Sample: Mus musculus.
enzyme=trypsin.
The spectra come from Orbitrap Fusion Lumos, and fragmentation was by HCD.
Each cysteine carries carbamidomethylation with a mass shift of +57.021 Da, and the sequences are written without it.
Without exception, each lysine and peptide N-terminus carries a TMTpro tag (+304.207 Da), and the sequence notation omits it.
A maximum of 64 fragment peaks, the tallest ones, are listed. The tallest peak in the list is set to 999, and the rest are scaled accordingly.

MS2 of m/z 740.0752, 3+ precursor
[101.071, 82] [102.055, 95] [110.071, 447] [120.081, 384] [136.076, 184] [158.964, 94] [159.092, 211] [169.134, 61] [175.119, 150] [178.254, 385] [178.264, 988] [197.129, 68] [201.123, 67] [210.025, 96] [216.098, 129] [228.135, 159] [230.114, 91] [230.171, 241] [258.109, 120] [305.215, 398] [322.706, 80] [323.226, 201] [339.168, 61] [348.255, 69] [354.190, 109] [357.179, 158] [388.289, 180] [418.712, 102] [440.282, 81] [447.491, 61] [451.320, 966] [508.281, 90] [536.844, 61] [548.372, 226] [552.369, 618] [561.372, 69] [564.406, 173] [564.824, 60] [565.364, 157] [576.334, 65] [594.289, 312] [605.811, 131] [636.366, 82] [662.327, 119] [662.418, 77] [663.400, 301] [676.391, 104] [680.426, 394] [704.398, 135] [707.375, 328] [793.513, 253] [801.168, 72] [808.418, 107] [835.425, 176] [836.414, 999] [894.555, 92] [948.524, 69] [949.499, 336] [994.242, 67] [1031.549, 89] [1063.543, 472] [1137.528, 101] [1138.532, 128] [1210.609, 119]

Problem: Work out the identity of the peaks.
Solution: 451.32 -> y1 +K; 552.37 -> y2 +T; 680.43 -> y3 +Q; 793.51 -> y4 +L; 894.56 -> y5 +T; 594.29 -> b2 +CQ(deam); 707.38 -> b3 +L; 836.41 -> b4 +E; 949.50 -> b5 +I; 1063.54 -> b6 +N; 1210.61 -> b7 +F; 662.42 -> y3-18; 663.40 -> y3-17; 808.42 -> a4; 216.10 -> int(NT); 228.14 -> int(IN); 230.11 -> int(QT); 339.17 -> int(EIN-18); 357.18 -> int(EIN); 101.07 -> imm(Q); 102.06 -> imm(E); 120.08 -> imm(F); 305.22 -> intact tag

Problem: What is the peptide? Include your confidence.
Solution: CQ(deam)LEINFNTLQTK - very strong